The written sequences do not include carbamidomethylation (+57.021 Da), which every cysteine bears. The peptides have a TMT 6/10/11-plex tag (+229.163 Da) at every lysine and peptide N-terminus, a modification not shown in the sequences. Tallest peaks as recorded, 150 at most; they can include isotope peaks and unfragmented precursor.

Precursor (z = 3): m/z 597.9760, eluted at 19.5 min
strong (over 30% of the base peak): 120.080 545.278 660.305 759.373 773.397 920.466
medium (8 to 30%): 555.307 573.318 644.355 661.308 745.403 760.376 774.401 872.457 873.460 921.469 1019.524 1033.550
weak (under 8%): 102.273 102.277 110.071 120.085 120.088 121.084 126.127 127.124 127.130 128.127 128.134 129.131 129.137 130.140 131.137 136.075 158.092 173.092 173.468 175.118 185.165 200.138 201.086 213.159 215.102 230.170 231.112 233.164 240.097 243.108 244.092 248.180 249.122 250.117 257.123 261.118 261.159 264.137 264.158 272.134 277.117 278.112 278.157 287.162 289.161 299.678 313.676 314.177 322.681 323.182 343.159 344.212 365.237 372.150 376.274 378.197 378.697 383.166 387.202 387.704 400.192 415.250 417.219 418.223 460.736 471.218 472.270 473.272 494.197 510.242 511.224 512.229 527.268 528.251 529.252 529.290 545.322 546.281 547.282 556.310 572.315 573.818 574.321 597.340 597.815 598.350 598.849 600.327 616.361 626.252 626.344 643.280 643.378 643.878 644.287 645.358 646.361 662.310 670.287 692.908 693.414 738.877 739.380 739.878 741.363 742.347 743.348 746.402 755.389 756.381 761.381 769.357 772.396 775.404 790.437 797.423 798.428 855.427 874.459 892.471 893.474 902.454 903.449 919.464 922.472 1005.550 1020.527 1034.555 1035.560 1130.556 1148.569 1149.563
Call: NAGTAEFLVDQQNR [almost certain]
Modified residues: only the fixed ones
Intensity explained: 89%
Cleavages seen: 13 of 13
Protein match: Pyruvate carboxylase (CTHT_0073000, G0SHQ5)
Position in protein: 309-322
Order taken from the database: none
Fragment matches: 175.118 = y(1), 289.161 = y(2), 417.219 = y(3), 545.278 = y(4), 660.305 = y(5), 759.373 = y(6), 872.457 = y(7), 1019.524 = y(8), 1148.569 = y(9), 344.212 = b(1), 415.250 = b(2), 472.270 = b(3), 573.318 = b(4), 644.355 = b(5), 773.397 = b(6), 920.466 = b(7), 1033.550 = b(8), 158.092 = y(1)-NH3, 272.134 = y(2)-NH3, 400.192 = y(3)-NH3, 527.268 = y(4)-H2O, 528.251 = y(4)-NH3, 643.280 = y(5)-NH3, 741.363 = y(6)-H2O, 742.347 = y(6)-NH3, 855.427 = y(7)-NH3, 1130.556 = y(9)-H2O, 555.307 = b(4)-H2O, 626.344 = b(5)-H2O, 755.389 = b(6)-H2O, 902.454 = b(7)-H2O, 545.322 = a(4), 616.361 = a(5), 745.403 = a(6), 892.471 = a(7), 1005.550 = a(8), 173.092 = internal TA, 185.165 = internal LV-CO, 201.086 = internal AE, 213.159 = internal LV, 215.102 = internal VD, 233.164 = internal FL-CO, 243.108 = internal QN, 244.092 = internal DQ, 249.122 = internal EF-CO, 257.123 = internal QQ, 261.159 = internal FL, 277.117 = internal EF, 343.159 = internal VDQ, 372.150 = internal DQQ, 471.218 = internal VDQQ, 120.080 = imm. F, 230.170 = whole tag, 126.127 = reporter, 127.124 = reporter, 127.130 = reporter, 128.127 = reporter, 128.134 = reporter, 129.131 = reporter, 129.137 = reporter, 130.140 = reporter, 131.137 = reporter, 121.084 = imm. F isotope, 418.223 = y(3) isotope, 473.272 = b(3) isotope, 529.252 = y(4)-NH3 isotope, 546.281 = y(4) isotope, 547.282 = y(4) 2nd isotope, 556.310 = b(4)-H2O isotope, 574.321 = b(4) isotope, 644.287 = y(5)-NH3 isotope, 645.358 = b(5) isotope, 646.361 = b(5) 2nd isotope, 661.308 = y(5) isotope, 662.310 = y(5) 2nd isotope, 743.348 = y(6)-NH3 isotope, 746.402 = a(6) isotope, 760.376 = y(6) isotope, 761.381 = y(6) 2nd isotope, 774.401 = b(6) isotope, 775.404 = b(6) 2nd isotope, 873.460 = y(7) isotope, 874.459 = y(7) 2nd isotope, 893.474 = a(7) isotope, 921.469 = b(7) isotope, 922.472 = b(7) 2nd isotope, 1020.527 = y(8) isotope, 1034.555 = b(8) isotope, 1035.560 = b(8) 2nd isotope, 1149.563 = y(9) isotope

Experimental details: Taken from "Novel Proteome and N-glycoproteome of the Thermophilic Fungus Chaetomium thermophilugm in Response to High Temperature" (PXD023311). Taxonomy: Thermochaetoides thermophila. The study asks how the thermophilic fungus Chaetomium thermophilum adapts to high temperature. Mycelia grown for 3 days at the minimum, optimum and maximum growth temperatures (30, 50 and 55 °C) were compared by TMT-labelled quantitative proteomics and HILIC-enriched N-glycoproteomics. The sample: strain: CGMCC 3.17990; material: mycelium; medium: CCM medium; time: 3 days growth; temperature: 30, 50 and 55 °C mixed in one TMT set; fraction: 12. Digestion enzyme: trypsin. Data were collected with HCD fragmentation on Q Exactive Plus.